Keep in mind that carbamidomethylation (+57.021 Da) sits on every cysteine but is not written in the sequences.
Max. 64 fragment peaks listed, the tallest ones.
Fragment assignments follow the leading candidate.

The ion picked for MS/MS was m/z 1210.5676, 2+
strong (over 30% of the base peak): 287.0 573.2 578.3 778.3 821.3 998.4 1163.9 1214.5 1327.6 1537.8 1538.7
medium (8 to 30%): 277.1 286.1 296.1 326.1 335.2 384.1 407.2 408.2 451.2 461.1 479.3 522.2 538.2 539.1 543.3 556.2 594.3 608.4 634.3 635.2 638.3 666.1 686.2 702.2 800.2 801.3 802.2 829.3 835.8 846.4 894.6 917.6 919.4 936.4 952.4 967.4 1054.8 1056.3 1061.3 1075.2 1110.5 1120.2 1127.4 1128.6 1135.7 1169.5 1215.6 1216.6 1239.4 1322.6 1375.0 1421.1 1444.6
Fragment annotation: 1537.8 -> y14, 1214.5 -> y11, 578.3 -> y5, 573.2 -> b6-H2O, 998.4 -> y9, 1327.6 -> y12, 778.3 -> y7, 702.2 -> b7-H2O, 1127.4 -> y10, 1110.5 -> y10-NH3, 952.4 -> a9, 1215.6 -> y11 isotope
Match: ELGSGM(ox)EYPILSEGYSLTSNTR [high]
Molecular formula: C103H162N26O39S
Calculated monoisotopic mass: 2419.1213 Da
Error: -0.3 ppm
Explained intensity: 25%
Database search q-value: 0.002
Protein's organism: Trichodesmium erythraeum
Order not fixed by the main ion series: E1-Y8, P9-I10, G14-Y15, S16-L17, T18-R22

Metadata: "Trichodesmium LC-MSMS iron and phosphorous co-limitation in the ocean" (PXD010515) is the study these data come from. The sample derives from Trichodesmium erythraeum IMS101. Recorded for this sample: strain: IMS101. enzyme=trypsin. Tandem mass spectra were obtained on Orbitrap Fusion. Fragments were measured at unit resolution, so match them within 0.5 m/z.